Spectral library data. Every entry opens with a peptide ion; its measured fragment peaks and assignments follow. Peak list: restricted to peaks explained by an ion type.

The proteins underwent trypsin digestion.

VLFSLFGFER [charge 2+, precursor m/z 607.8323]
[434.209,0.06] y3-17
[491.219,0.06] y4-17
[508.246,0.18] y4
[638.278,0.07] y5-17
[655.308,0.27] y5
[768.409,0.19] y6
[855.433,0.41] y7
[984.467,0.08] y8-18
[1002.482,1.00] y8
[1115.574,0.06] y9
P(correct): 99%